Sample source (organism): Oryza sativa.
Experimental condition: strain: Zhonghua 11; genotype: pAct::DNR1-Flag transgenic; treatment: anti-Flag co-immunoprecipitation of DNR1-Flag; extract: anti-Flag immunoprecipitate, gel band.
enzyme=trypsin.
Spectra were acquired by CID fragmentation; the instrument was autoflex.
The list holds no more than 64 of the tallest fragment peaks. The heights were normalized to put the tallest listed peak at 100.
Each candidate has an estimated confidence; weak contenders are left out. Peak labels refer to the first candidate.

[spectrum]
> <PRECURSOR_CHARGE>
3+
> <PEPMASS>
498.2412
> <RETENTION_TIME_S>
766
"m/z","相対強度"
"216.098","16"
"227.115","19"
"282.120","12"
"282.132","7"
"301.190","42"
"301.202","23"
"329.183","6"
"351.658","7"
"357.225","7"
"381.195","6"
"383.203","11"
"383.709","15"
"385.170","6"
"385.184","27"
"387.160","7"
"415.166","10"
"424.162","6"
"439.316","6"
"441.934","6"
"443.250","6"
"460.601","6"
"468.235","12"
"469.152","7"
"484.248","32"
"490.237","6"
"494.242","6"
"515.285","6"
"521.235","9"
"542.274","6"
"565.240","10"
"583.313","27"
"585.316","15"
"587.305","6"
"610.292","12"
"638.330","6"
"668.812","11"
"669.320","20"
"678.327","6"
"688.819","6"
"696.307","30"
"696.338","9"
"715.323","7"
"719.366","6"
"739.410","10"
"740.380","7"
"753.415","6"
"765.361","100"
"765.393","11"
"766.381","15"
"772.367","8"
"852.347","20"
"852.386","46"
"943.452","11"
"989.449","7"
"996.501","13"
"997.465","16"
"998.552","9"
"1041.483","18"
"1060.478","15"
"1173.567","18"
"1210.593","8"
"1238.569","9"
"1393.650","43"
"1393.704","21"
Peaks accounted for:
852.386  y8
989.449  y9
1060.478  y10
1173.567  y11
668.812  y12^2
1393.650  y13
669.320  b13^2
494.242  y5-H2O
688.819  y13-NH3^2
Candidate: VGYIAHPNEADGLH
How sure: near certain, 99%
Other possibilities: n/a
Modifications: none; Molecular formula: C66H97N19O21; Calculated mass: 1491.7106 Da; Neutral mass: 1491.702 Da; Specificity: one end was not made by the enzyme